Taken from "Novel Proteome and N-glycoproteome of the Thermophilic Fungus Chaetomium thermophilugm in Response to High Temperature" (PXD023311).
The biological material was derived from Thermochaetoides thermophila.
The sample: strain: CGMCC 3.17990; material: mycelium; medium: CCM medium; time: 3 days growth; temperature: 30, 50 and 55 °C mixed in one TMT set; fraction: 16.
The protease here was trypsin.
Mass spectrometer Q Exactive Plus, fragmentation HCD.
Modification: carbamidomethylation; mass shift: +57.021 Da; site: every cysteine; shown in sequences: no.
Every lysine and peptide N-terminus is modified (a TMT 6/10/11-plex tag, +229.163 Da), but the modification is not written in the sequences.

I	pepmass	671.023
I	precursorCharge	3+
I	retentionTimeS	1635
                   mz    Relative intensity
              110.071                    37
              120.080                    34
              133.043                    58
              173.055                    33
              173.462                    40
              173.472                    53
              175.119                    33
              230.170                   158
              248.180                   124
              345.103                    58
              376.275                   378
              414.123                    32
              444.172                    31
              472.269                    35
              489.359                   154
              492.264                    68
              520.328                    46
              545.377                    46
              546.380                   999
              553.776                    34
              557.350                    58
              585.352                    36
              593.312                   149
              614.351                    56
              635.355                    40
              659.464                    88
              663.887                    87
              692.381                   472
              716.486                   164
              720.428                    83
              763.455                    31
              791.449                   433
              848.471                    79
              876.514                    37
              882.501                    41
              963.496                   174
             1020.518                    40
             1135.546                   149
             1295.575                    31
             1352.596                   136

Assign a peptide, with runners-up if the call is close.
FDTVVGDGDCGIGLK
Conf.: confident
Next best: none

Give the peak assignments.
y3+ at 546.38, b4+ at 692.38, b5+ at 791.45, y1+ at 376.28, b7+ at 963.50, y5+ at 716.49, tag ion at 230.17, y2+ at 489.36, b9+ at 1135.55, b3+ at 593.31, b11+ at 1352.60, y4+ at 659.46, b6+ at 848.47, b2+ at 492.26, C(cam) immonium at 133.04, internal-GDGD at 345.10, b8+ at 1020.52, y6+ at 876.51, F immonium at 120.08, internal-GD at 173.06, a5+ at 763.46, b10+ at 1295.58

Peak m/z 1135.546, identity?
The annotation at m/z 1135.546 is b9+, which stands for the first 9 residues (FDTVVGDGD), charge 1+.